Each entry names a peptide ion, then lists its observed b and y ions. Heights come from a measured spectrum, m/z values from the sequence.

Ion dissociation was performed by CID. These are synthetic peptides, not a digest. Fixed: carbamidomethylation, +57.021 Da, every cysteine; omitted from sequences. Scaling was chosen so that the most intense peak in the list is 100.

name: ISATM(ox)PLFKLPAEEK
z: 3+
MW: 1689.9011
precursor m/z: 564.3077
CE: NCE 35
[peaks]
(1286.718, 1) <b12>|(1215.681, 1) <b11>|
(1171.672, 1) <y10>|(1118.628, 1) <b10>|
(1074.619, 1) <y9>|(1005.544, 1) <b9>|
(961.535, 1) <y8>|(877.449, 1) <b8>|
(814.467, 1) <y7>|(789.416, 73) <y14 2+>|
(745.900, 100) <y13 2+>|(730.380, 1) <b7>|
(710.381, 13) <y12 2+>|(708.384, 2) <b13 2+>|
(686.372, 1) <y6>|(659.857, 4) <y11 2+>|
(643.862, 1) <b12 2+>|(617.296, 1) <b6>|
(608.344, 1) <b11 2+>|(586.340, 3) <y10 2+>|
(573.288, 2) <y5>|(559.818, 1) <b10 2+>|
(520.244, 1) <b5>|(503.276, 1) <b9 2+>|
(481.271, 1) <y8 2+>|(476.235, 1) <y4>|
(407.737, 1) <y7 2+>|(405.198, 1) <y3>|
(373.208, 1) <b4>|(343.690, 1) <y6 2+>|
(287.148, 1) <y5 2+>|(276.155, 2) <y2>|
(272.160, 1) <b3>|(203.103, 1) <y3 2+>|
(201.123, 5) <b2>
//

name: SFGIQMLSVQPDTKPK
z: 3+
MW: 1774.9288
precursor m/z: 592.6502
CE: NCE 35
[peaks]
(1303.635, 1) <b12>|(1243.672, 1) <y11>|
(1112.631, 1) <y10>|(1091.555, 1) <b10>|
(999.547, 1) <y9>|(963.497, 1) <b9>|
(912.515, 1) <y8>|(864.428, 1) <b8>|
(844.956, 1) <y15 2+>|(815.419, 1) <b15 2+>|
(813.446, 1) <y7>|(777.396, 1) <b7>|
(771.421, 100) <y14 2+>|(766.893, 1) <b14 2+>|
(742.911, 4) <y13 2+>|(686.369, 12) <y12 2+>|
(685.388, 2) <y6>|(664.312, 1) <b6>|
(622.339, 2) <y11 2+>|(588.335, 1) <y5>|
(556.819, 1) <y10 2+>|(533.272, 1) <b5>|
(500.277, 1) <y9 2+>|(473.308, 1) <y4>|
(456.761, 1) <y8 2+>|(407.227, 1) <y7 2+>|
(405.213, 1) <b4>|(372.261, 1) <y3>|
(343.198, 1) <y6 2+>|(292.129, 1) <b3>|
(244.166, 1) <y2>|(237.158, 1) <y4 2+>|
(235.108, 5) <b2>
//

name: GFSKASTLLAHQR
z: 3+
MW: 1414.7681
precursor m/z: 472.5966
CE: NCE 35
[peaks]
(996.559, 3) <y9>|(976.546, 8) <b10>|
(925.521, 2) <y8>|(905.509, 9) <b9>|
(838.489, 1) <y7>|(792.425, 50) <b8>|
(737.442, 4) <y6>|(679.341, 16) <b7>|
(624.358, 38) <y5>|(621.336, 6) <b12 2+>|
(606.346, 94) <y11 2+>|(578.293, 4) <b6>|
(562.830, 30) <y10 2+>|(557.306, 16) <b11 2+>|
(511.274, 100) <y4>|(498.783, 49) <y9 2+>|
(491.261, 3) <b5>|(463.264, 40) <y8 2+>|
(453.258, 13) <b9 2+>|(440.236, 75) <y3>|
(420.224, 7) <b4>|(419.748, 5) <y7 2+>|
(396.716, 6) <b8 2+>|(369.224, 5) <y6 2+>|
(340.174, 6) <b7 2+>|(312.682, 27) <y5 2+>|
(303.178, 25) <y2>|(292.129, 6) <b3>|
(289.650, 1) <b6 2+>|(256.140, 22) <y4 2+>|
(246.134, 1) <b5 2+>|(220.622, 27) <y3 2+>|
(205.097, 10) <b2>|(175.119, 5) <y1>|
(152.092, 1) <y2 2+>
//

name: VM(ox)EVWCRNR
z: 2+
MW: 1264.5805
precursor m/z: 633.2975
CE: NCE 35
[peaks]
(1166.519, 1) <y8>|(1091.476, 12) <b8>|
(1019.484, 2) <y7>|(977.433, 8) <b7>|
(890.441, 3) <y6>|(821.332, 3) <b6>|
(791.373, 9) <y5>|(661.301, 3) <b5>|
(605.294, 19) <y4>|(583.763, 13) <y8 2+>|
(546.242, 4) <b8 2+>|(510.246, 20) <y7 2+>|
(489.220, 2) <b7 2+>|(475.222, 7) <b4>|
(445.724, 100) <y6 2+>|(445.263, 5) <y3>|
(396.190, 5) <y5 2+>|(376.154, 14) <b3>|
(303.150, 1) <y4 2+>|(289.162, 8) <y2>|
(247.111, 5) <b2>
//

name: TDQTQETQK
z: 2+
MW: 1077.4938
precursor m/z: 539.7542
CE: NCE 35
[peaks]
(977.453, 10) <y8>|(932.396, 31) <b8>|
(862.427, 74) <y7>|(804.337, 10) <b7>|
(734.368, 100) <y6>|(703.289, 26) <b6>|
(633.320, 59) <y5>|(505.262, 95) <y4>|
(489.230, 28) <y8 2+>|(446.188, 32) <b4>|
(431.717, 97) <y7 2+>|(376.219, 56) <y3>|
(367.688, 16) <y6 2+>|(345.140, 19) <b3>|
(317.164, 2) <y5 2+>|(275.171, 12) <y2>|
(253.134, 8) <y4 2+>|(217.082, 18) <b2>
//

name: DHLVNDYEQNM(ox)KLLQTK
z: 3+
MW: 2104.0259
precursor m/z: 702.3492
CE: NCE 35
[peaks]
(1375.558, 1) <b11>|(1248.662, 1) <y10>|
(1228.523, 6) <b10>|(1119.619, 3) <y9>|
(1114.480, 1) <b9>|(995.507, 1) <y16 2+>|
(991.560, 5) <y8>|(986.421, 6) <b8>|
(979.967, 2) <b16 2+>|(929.444, 9) <b15 2+>|
(926.977, 100) <y15 2+>|(877.518, 1) <y7>|
(870.435, 85) <y14 2+>|(865.414, 5) <b14 2+>|
(857.379, 7) <b7>|(820.901, 49) <y13 2+>|
(808.872, 5) <b13 2+>|(763.880, 7) <y12 2+>|
(752.330, 1) <b12 2+>|(730.482, 6) <y6>|
(706.366, 7) <y11 2+>|(694.315, 72) <b6>|
(688.283, 21) <b11 2+>|(624.834, 13) <y10 2+>|
(614.765, 9) <b10 2+>|(602.387, 8) <y5>|
(579.289, 8) <b5>|(560.313, 7) <y9 2+>|
(496.284, 6) <y8 2+>|(493.714, 1) <b8 2+>|
(489.303, 6) <y4>|(465.246, 8) <b4>|
(439.262, 4) <y7 2+>|(429.193, 12) <b7 2+>|
(376.219, 4) <y3>|(366.177, 23) <b3>|
(290.148, 2) <b5 2+>|(253.093, 24) <b2>|
(248.160, 4) <y2>|(245.155, 1) <y4 2+>|
(233.126, 1) <b4 2+>
//

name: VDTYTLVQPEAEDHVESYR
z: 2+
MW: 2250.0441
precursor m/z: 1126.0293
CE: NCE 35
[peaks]
(1935.908, 1) <y16>|(1913.876, 1) <b17>|
(1826.844, 3) <b16>|(1772.845, 1) <y15>|
(1697.802, 3) <b15>|(1671.797, 4) <y14>|
(1598.733, 2) <b14>|(1558.713, 15) <y13>|
(1461.674, 7) <b13>|(1459.645, 30) <y12>|
(1346.647, 1) <b12>|(1331.586, 100) <y11>|
(1234.533, 3) <y10>|(1217.605, 2) <b11>|
(1146.568, 1) <b10>|(1105.491, 8) <y9>|
(1076.495, 1) <y18 2+>|(1034.454, 5) <y8>|
(1018.982, 17) <y17 2+>|(1017.525, 1) <b9>|
(968.458, 1) <y16 2+>|(957.442, 1) <b17 2+>|
(920.472, 9) <b8>|(905.411, 7) <y7>|
(886.926, 6) <y15 2+>|(849.404, 1) <b15 2+>|
(792.414, 9) <b7>|(790.384, 14) <y6>|
(779.860, 1) <y13 2+>|(730.326, 2) <y12 2+>|
(693.345, 10) <b6>|(666.297, 1) <y11 2+>|
(653.325, 4) <y5>|(617.770, 1) <y10 2+>|
(580.261, 1) <b5>|(554.257, 4) <y4>|
(553.249, 1) <y9 2+>|(479.214, 1) <b4>|
(425.214, 3) <y3>|(338.182, 1) <y2>|
(316.150, 1) <b3>
//

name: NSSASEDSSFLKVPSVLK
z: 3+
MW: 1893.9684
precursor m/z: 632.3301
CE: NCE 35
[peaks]
(1253.564, 1) <b12>|(1204.730, 1) <y11>|
(1125.469, 1) <b11>|(1117.698, 1) <y10>|
(1030.666, 1) <y9>|(890.970, 9) <y17 2+>|
(883.598, 1) <y8>|(874.939, 1) <b17 2+>|
(865.317, 1) <b9>|(847.454, 100) <y16 2+>|
(818.397, 7) <b16 2+>|(803.938, 62) <y15 2+>|
(778.285, 1) <b8>|(770.513, 2) <y7>|
(768.862, 58) <b15 2+>|(768.419, 58) <y14 2+>|
(725.346, 13) <b14 2+>|(724.903, 13) <y13 2+>|
(691.253, 1) <b7>|(660.382, 8) <y12 2+>|
(642.419, 2) <y6>|(627.286, 1) <b12 2+>|
(602.869, 7) <y11 2+>|(576.226, 2) <b6>|
(559.353, 25) <y10 2+>|(543.350, 3) <y5>|
(515.837, 2) <y9 2+>|(447.183, 1) <b5>|
(446.297, 1) <y4>|(442.302, 1) <y8 2+>|
(385.760, 1) <y7 2+>|(360.151, 2) <b4>|
(359.265, 1) <y3>|(289.114, 1) <b3>|
(272.179, 1) <y5 2+>|(260.197, 1) <y2>|
(202.082, 6) <b2>|(180.136, 1) <y3 2+>
//